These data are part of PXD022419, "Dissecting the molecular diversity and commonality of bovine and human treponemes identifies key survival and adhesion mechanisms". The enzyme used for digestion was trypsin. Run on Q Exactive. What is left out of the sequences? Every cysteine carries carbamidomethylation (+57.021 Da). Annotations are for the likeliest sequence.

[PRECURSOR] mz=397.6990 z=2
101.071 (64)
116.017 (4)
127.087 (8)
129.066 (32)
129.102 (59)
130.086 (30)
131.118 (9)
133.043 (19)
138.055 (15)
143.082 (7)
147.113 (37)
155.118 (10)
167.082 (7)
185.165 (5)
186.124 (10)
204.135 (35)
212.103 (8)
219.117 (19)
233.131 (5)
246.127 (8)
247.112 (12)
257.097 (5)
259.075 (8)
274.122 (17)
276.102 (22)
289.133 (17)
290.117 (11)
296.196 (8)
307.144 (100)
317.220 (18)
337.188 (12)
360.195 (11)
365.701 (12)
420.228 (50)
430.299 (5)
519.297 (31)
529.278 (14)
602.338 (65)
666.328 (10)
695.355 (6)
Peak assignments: {"a(2)": 101.071, "b(2)": 129.066, "y(1)-H2O": 129.102, "y(1)-NH3": 130.086, "immonium C(cam)": 133.043, "y(1)": 147.113, "b(3)-CH4SO": 212.103, "internal M[Oxidation]V-CO": 219.117, "internal LC-CO": 246.127, "internal M[Oxidation]V": 247.112, "internal LC": 274.122, "b(3)": 276.102, "y(2)-H2O": 289.133, "y(2)-NH3": 290.117, "y(2)": 307.144, "internal M[Oxidation]VL": 360.195, "precursor-CH4SO++": 365.701, "y(3)": 420.228, "y(4)": 519.297, "y(5)-CH4SO": 602.338, "y(5)": 666.328}
Sequences that fit: {"GAM[Oxidation]VLCK": "99%"}
Modifications: oxidation on M3 | Elemental formula: C32H59N9O10S2 | Precursor mass error: +1.0 ppm | Explained intensity: 77% | Precursor neutral mass: 793.383 Da | Order taken from the database: G1-A2